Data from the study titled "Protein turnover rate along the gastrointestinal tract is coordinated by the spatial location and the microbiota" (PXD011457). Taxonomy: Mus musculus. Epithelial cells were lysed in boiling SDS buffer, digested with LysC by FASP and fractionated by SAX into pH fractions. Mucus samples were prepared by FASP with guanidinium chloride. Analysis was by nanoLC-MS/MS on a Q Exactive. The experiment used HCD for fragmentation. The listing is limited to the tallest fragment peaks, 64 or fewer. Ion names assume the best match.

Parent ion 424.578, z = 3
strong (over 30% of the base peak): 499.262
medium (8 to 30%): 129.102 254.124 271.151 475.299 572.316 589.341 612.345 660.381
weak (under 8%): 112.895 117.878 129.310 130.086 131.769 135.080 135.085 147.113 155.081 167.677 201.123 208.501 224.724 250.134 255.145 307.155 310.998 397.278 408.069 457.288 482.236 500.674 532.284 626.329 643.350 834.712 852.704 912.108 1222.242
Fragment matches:
y1: 147.113
y4: 475.299
y5: 589.341
y6: 660.381
b2: 271.151
b4: 499.262
b4++: 250.134
b5: 612.345
y1-H2O: 129.102
y1-NH3: 130.086
y2-NH3: 201.123
y4-H2O: 457.288
y5-NH3: 572.316
y6-NH3: 643.350
b2-NH3: 254.124
b4-NH3: 482.236
Putative peptide: NRIDIANTRAK [99%]
Molecular formula: C52H94N20O17
Calculated monoisotopic mass: 1270.7106 Da
Precursor neutral mass: 1270.712 Da
Order not shown by the fragments: N1-R2, I3-D4, T8-A10